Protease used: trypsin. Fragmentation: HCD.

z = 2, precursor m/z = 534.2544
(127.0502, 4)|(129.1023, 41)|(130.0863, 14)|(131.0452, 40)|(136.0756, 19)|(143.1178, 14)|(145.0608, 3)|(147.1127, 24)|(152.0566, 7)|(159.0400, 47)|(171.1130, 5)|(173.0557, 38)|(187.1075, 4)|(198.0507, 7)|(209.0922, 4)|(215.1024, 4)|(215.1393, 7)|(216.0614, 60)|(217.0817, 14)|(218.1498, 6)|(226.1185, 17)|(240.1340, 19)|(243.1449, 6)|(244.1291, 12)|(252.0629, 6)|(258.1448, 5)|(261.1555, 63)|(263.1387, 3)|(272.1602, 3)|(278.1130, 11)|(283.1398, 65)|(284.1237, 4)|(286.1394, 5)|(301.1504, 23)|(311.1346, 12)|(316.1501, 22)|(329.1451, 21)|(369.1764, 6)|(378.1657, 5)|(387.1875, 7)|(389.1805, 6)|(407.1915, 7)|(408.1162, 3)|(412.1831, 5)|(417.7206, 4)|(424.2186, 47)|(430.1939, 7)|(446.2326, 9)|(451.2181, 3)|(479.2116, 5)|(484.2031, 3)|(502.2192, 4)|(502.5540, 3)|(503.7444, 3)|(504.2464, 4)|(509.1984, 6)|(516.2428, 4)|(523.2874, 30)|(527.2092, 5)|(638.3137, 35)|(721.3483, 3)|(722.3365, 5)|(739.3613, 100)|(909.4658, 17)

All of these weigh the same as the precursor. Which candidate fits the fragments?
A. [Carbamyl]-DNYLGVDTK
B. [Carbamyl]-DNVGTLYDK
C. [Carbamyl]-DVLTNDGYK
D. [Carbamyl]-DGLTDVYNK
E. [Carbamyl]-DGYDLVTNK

Candidate D. Matched fragment ions of the b and y series: 3 for A, 3 for B, 3 for C, 11 for D and 5 for E.

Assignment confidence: near certain, 99%
Peak labels: {"y6": 739.3613, "y2": 261.1555, "b2": 216.0614, "b1": 159.0400, "y3": 424.2186, "y1-H2O": 129.1023, "a1": 131.0452, "y5": 638.3137, "y4": 523.2874, "y1": 147.1127, "a3": 301.1504, "int(TDV)": 316.1501, "b3": 329.1451, "imm(Y)": 136.0756, "y8": 909.4658, "int(GL-CO)": 143.1178, "y1-NH3": 130.0863, "int(TD)": 217.0817, "y2-NH3": 244.1291, "b3-H2O": 311.1346, "int(YN)": 278.1130, "y8-H2O²⁺": 446.2326, "y3-NH3": 407.1915, "int(GLTD)": 387.1875, "int(LT)": 215.1393, "b2-H2O": 198.0507, "b4": 430.1939, "y2-H2O": 243.1449, "b4-H2O": 412.1831, "int(TDVY)": 479.2116, "y6-NH3": 722.3365, "int(DVY)": 378.1657, "int(GL)": 171.1130, "b5-H2O": 527.2092, "y7-H2O²⁺": 417.7206, "int(DV)": 215.1024, "int(DV-CO)": 187.1075, "int(GLT)": 272.1602, "int(VY)": 263.1387, "y6-H2O": 721.3483}